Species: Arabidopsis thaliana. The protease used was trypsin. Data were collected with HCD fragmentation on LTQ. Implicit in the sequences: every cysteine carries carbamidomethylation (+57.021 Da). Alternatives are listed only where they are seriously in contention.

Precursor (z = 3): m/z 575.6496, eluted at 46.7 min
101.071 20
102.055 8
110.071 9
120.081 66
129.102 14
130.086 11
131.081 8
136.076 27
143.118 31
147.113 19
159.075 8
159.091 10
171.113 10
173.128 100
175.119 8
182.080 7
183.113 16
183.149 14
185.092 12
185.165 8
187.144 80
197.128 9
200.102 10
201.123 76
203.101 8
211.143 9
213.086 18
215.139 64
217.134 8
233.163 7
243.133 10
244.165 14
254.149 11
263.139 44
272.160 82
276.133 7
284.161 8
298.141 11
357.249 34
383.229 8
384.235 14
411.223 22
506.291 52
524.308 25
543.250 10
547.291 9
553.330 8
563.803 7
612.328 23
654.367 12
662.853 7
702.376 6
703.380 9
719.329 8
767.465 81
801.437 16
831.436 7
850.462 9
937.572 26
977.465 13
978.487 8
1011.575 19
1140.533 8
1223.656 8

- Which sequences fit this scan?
  1. SIVTTPDPIFTHLAGR (0.99)

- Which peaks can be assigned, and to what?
  110.071 H immonium, 120.081 F immonium, 173.128 a2, 175.119 y1, 183.113 b2-18, 201.123 b2, 383.229 b4-18, 506.291 y9^2, 563.803 y10^2, 612.328 y11^2, 654.367 y6, 662.853 y12^2, 801.437 y7, 1011.575 y9, 1223.656 y11

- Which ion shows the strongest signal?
  The m/z 173.128 peak is a2, meaning the first 2 residues (SI), charge 1+, minus CO.

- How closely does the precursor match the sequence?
  The expected m/z is 575.6492, making the error +0.7 ppm.

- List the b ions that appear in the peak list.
  b2.

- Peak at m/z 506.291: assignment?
  The peak at m/z 506.291 is assigned to y9^2, which represents the last 9 residues (PIFTHLAGR), charge 2+.